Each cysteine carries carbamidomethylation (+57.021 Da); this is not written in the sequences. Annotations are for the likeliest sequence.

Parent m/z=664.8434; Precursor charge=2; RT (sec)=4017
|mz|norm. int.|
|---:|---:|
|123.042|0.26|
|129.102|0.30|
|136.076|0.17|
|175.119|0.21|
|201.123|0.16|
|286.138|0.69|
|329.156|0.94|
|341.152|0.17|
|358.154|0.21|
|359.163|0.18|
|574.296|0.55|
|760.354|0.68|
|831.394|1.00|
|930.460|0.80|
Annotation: y1+ +R (175.119), y6+ (574.296), y8+ +AD (760.354), y9+ +A (831.394), y10+ +V (930.460), b3+ +GDL (286.138)
Putative IDs:
#1 GDLLVAADASPSGR | probable, 90%
Calculated monoisotopic mass: 1327.6732 Da
Mass error: -0.7 ppm
Intensity explained: 62%
Source protein: MYND-type domain-containing protein (CHLRE_12g508450v5, A0A2K3D2R0)
Position in protein: 76-89
Organism: Chlamydomonas reinhardtii
Observed mass: 1327.672 Da
Order not shown by the fragments: G1-L3, A7-D8, A9-G13

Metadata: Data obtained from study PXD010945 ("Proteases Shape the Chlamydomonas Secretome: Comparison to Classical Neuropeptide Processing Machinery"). Species: Chlamydomonas reinhardtii. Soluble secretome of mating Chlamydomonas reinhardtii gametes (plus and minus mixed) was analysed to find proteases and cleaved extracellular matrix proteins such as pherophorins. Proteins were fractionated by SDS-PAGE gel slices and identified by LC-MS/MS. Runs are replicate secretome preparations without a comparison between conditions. Recorded for this sample: material: soluble secretome of mating gametes; extract: SDS-PAGE gel slice, tryptic digest. The proteins were cleaved with trypsin. What were the spectra measured on? Orbitrap Fusion.